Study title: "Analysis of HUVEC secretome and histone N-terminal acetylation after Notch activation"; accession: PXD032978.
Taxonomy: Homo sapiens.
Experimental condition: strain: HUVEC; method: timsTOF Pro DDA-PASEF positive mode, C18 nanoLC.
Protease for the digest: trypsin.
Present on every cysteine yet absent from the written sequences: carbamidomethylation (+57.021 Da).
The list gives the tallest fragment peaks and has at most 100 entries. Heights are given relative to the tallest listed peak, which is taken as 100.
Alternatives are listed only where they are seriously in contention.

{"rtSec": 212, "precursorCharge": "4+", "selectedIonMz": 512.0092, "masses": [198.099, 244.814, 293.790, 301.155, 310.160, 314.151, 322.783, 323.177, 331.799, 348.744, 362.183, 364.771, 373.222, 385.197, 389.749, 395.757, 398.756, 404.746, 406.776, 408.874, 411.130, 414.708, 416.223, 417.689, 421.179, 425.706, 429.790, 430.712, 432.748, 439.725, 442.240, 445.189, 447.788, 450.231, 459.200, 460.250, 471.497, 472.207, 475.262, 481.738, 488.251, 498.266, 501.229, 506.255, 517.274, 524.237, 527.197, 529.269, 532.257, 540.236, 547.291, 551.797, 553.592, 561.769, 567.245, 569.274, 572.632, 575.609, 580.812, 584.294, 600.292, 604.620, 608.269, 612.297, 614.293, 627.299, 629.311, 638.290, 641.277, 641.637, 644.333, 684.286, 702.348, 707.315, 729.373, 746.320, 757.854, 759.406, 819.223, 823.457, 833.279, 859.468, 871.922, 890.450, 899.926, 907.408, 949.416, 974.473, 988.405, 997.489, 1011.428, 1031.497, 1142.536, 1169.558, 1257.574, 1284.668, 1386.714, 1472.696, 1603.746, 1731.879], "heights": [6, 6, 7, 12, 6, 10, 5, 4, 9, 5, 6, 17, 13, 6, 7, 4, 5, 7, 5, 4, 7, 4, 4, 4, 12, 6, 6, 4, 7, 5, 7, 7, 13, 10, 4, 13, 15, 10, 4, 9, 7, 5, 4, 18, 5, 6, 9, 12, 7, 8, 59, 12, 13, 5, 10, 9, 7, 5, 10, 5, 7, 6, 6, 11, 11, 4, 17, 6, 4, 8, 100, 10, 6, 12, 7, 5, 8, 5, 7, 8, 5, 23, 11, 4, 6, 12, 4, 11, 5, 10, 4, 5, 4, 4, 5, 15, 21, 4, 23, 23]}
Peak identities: y6 (644.333), y5 (547.291), y15 (1603.746), y16 (1731.879), y8 (859.468), y14(3+) (506.255), y12-NH3(2+) (629.311), y3 (373.222), y4 (460.250), y10(2+) (551.797), b5 (529.269), y9 (974.473), b3 (314.151), b9(2+) (472.207), b4 (442.240), y6-NH3 (627.299)
Best candidate: NAQKSNQN(deam)GKDSKPSSTPR (prob. 45%); NAQKSNQNGKDSKPSSTPR with an M+1 precursor (prob. 40%); NAQKSN(deam)QNGKDSKPSSTPR (prob. 5%)
Protein's organism: Homo sapiens